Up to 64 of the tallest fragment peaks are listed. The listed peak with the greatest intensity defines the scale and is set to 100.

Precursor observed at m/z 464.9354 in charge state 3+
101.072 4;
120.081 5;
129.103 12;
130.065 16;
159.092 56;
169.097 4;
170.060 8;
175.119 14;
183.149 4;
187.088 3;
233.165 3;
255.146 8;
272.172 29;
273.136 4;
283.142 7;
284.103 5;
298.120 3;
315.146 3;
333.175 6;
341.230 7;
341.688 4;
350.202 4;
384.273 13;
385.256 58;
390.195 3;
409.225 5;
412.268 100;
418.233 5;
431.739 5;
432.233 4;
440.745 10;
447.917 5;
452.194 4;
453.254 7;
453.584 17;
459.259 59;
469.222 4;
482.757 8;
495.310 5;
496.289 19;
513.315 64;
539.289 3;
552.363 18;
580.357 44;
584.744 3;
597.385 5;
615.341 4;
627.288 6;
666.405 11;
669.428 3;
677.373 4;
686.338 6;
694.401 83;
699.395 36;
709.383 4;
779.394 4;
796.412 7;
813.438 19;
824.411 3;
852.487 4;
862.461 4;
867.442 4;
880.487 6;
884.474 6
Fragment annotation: 101.07 [immonium Q], 159.09 [immonium W], 169.10 [int. AP], 175.12 [y_1], 255.15 [y_2-NH3], 272.17 [y_2], 283.14 [int. PAN], 315.15 [int. WQ], 341.23 [b_3], 341.69 [y_5-NH3^2], 350.20 [y_5^2], 384.27 [a_4], 385.26 [y_3], 412.27 [b_4], 431.74 [b_8-H2O^2], 432.23 [b_8-NH3^2], 440.75 [b_8^2], 459.26 [precursor-NH3^3], 469.22 [int. PANW], 482.76 [y_8-NH3^2], 496.29 [y_4-NH3], 513.32 [y_4], 552.36 [a_6], 580.36 [b_6], 666.41 [a_7], 677.37 [b_7-NH3], 694.40 [b_7], 699.40 [y_5], 796.41 [y_6-NH3], 813.44 [y_6], 852.49 [a_8], 867.44 [y_7-NH3], 880.49 [b_8], 884.47 [y_7]
Interpretation: RLAAPANWQLPR 99%
PTMs: none
Calculated monoisotopic mass: 1391.7786 Da
Mass error: +4.1 ppm
Intensity explained: 82%
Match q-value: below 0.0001
From protein: Small ribosomal subunit protein eS4 (rps4e, P62428)
Location: 12-23
Taxon: Methanococcus maripaludis
Residues whose order the peaks leave open: R1-A3

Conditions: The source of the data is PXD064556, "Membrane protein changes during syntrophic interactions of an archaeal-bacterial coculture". The study's record names Nitratidesulfovibrio vulgaris str. Hildenborough and Methanococcus maripaludis S2. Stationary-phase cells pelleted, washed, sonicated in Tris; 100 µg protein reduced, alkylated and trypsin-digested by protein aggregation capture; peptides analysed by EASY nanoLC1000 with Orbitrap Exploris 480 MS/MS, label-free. Recorded for this sample: treatment: monoculture; material: whole cells; medium: CCMA medium, anaerobic, 37 °C; time: stationary phase. Cleaved with trypsin. Measured on Orbitrap Exploris 480 (HCD).